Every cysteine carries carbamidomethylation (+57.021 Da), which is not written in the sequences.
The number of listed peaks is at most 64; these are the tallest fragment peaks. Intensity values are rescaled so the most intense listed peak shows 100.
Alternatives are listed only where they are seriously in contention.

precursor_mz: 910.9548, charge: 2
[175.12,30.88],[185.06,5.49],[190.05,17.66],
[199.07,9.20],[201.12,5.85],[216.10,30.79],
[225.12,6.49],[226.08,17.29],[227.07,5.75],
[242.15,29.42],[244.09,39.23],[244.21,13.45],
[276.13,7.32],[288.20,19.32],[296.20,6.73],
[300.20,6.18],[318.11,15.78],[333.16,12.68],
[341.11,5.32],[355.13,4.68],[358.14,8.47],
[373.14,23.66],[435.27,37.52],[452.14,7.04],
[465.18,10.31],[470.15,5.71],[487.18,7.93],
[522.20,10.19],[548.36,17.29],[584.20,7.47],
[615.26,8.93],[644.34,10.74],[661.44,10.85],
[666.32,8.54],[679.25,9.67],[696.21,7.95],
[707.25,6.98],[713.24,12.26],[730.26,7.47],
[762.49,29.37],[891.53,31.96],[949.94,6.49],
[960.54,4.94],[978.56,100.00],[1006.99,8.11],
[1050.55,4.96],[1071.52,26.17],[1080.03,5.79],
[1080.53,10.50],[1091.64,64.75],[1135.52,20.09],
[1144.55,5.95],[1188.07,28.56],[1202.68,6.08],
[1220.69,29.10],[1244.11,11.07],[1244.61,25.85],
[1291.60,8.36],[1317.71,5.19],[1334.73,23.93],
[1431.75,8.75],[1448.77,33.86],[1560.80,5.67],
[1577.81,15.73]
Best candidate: NEENNELSETLLFIR
Confidence: secure
Chemical formula: C78H125N21O29 | Calculated mass: 1819.8952 Da | Precursor error: -0.1 ppm | Intensity explained: 63% | Backbone bonds with an ion: 13 of 14 | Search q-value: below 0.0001 | Neutral mass: 1819.895 Da
Peaks accounted for:
[175.12,30.88] [y(1)],[185.06,5.49] [none],[190.05,17.66] [none],
[199.07,9.20] [none],[201.12,5.85] [internal-LS],[216.10,30.79] [a(2)],
[225.12,6.49] [none],[226.08,17.29] [b(2)-18],[227.07,5.75] [b(2)-17],
[242.15,29.42] [none],[244.09,39.23] [b(2)],[244.21,13.45] [none],
[276.13,7.32] [none],[288.20,19.32] [y(2)],[296.20,6.73] [none],
[300.20,6.18] [none],[318.11,15.78] [none],[333.16,12.68] [none],
[341.11,5.32] [none],[355.13,4.68] [b(3)-18],[358.14,8.47] [internal-ENN],
[373.14,23.66] [b(3)],[435.27,37.52] [y(3)],[452.14,7.04] [none],
[465.18,10.31] [none],[470.15,5.71] [b(4)-17],[487.18,7.93] [b(4)],
[522.20,10.19] [none],[548.36,17.29] [y(4)],[584.20,7.47] [b(5)-17],
[615.26,8.93] [none],[644.34,10.74] [none],[661.44,10.85] [y(5)],
[666.32,8.54] [none],[679.25,9.67] [none],[696.21,7.95] [none],
[707.25,6.98] [none],[713.24,12.26] [b(6)-17],[730.26,7.47] [b(6)],
[762.49,29.37] [y(6)],[891.53,31.96] [y(7)],[949.94,6.49] [none],
[960.54,4.94] [y(8)-18],[978.56,100.00] [y(8)],[1006.99,8.11] [none],
[1050.55,4.96] [none],[1071.52,26.17] [none],[1080.03,5.79] [none],
[1080.53,10.50] [none],[1091.64,64.75] [y(9)],[1135.52,20.09] [none],
[1144.55,5.95] [none],[1188.07,28.56] [none],[1202.68,6.08] [y(10)-18],
[1220.69,29.10] [y(10)],[1244.11,11.07] [none],[1244.61,25.85] [none],
[1291.60,8.36] [none],[1317.71,5.19] [y(11)-17],[1334.73,23.93] [y(11)],
[1431.75,8.75] [y(12)-17],[1448.77,33.86] [y(12)],[1560.80,5.67] [y(13)-17],
[1577.81,15.73] [y(13)]

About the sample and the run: The specimen is from Entamoeba histolytica HM-1:IMSS. enzyme=trypsin. Acquisition instrument: Orbitrap Fusion Lumos.